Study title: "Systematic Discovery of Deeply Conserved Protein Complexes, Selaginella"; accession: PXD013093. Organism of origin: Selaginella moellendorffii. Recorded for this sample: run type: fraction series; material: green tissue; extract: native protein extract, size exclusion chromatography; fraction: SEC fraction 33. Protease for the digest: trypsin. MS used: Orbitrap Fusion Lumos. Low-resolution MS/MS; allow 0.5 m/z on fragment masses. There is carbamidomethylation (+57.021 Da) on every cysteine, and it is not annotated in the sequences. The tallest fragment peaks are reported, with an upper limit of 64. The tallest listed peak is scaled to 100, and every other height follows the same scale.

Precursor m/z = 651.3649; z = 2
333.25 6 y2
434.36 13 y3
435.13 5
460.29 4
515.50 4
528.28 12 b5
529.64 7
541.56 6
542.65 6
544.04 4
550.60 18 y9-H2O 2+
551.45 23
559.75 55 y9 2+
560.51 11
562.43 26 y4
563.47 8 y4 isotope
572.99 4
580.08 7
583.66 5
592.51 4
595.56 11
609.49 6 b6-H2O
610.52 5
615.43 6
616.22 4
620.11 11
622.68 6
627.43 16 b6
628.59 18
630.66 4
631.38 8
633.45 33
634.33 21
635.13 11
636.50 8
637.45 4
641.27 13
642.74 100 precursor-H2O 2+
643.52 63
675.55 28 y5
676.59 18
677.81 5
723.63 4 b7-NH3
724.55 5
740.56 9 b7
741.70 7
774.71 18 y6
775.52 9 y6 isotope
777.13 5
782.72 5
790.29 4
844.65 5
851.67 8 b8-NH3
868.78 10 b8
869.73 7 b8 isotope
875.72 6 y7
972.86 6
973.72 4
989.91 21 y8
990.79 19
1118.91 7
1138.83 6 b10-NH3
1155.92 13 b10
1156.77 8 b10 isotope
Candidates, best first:
  ALQNTVLQTWK (prob. 99%)
Modifications: none
Elemental formula: C59H96N16O17
Backbone bonds with an ion: 9 of 10
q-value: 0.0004
Neutral mass: 1300.715 Da
Residues the ladder does not order: A1-L2